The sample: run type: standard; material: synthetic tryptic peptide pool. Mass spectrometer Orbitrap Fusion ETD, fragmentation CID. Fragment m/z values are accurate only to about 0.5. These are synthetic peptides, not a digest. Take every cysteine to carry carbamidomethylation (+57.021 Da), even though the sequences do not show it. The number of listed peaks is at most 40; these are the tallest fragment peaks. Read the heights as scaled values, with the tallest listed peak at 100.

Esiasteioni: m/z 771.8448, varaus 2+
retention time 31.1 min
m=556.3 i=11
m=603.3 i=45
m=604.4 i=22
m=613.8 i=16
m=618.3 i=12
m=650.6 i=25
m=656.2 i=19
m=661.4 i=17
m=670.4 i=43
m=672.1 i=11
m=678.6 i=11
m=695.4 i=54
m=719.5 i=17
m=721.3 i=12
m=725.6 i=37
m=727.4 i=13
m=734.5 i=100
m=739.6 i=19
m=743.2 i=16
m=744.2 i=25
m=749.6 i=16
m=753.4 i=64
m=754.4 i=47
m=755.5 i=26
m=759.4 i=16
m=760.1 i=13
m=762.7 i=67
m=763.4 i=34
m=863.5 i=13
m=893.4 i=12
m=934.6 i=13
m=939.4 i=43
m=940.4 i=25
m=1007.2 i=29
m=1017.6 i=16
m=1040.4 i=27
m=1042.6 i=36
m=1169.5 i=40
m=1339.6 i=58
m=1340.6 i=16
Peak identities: b12 2+ (734.5); precursor-H2O 2+ (762.7); b11 (1339.6); b11 2+ (670.4); b9 (1169.5); b8 (1040.4); b11 13C (1340.6); y10 2+ or b10 2+ (613.8); y8 (934.6); b7 (893.4)
Candidate peptides:
- NDSEYRQFEGLQG 0.99
Mods: none; Formula: C65H95N19O25; Backbone bonds with an ion: 6 of 12; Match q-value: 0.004; Precursor neutral mass: 1541.675 Da; Residues the ladder does not order: N1-Y5, R6-Q7, G10-L11